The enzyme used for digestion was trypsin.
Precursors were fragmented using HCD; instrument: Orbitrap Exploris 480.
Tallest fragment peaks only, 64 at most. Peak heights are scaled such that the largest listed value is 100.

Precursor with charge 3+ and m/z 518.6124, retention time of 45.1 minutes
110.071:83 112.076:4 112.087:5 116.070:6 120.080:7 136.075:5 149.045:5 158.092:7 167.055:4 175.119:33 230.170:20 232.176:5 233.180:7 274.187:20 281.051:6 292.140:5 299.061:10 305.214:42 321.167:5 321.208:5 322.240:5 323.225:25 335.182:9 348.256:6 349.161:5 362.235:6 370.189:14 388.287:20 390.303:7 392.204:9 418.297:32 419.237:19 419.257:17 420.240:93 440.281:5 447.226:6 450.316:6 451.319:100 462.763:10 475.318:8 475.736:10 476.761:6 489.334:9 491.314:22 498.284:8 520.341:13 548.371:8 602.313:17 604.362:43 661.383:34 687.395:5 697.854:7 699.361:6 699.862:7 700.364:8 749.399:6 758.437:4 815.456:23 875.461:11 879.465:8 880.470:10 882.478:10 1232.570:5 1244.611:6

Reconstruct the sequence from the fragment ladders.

Precursor at m/z 518.6124 and 3+, hence neutral mass 1552.815 Da.

b ladder, read from the N-terminal end, beginning with a proton (1.007):
b1 418.297: +417.290 = L/I with the terminal +304.21
b2 489.334: +71.037 = A
b3 604.362: +115.028 = D
b4 661.383: +57.021 = G
b5 758.437: +97.054 = P
b6 815.456: +57.019 = G
Final b -> MH+ less water: 720.36 = residues not identified by this step

So far the sequence reads [TMTpro]-LADGPG[gap 720.36], with masses in place of the unread parts. L stands for leucine or isoleucine, which have the same mass.

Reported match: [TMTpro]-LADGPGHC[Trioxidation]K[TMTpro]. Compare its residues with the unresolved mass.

The gap of 720.36 is HC[Trioxidation]K[TMTpro], calculated 720.355.
Whole peptide: calculated 1552.816 Da, measured 1552.815.

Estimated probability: 90%
Fragment annotation: 110.071 Imm-H; 292.140 internal PGH; 305.214 intact tag; 349.161 internal GPGH; 370.189 y3++; 390.303 a1; 418.297 b1; 447.226 y5++; 451.319 y1; 475.736 y6++; 476.761 b7++; 489.334 b2; 602.313 y2; 604.362 b3; 661.383 b4; 758.437 b5; 815.456 b6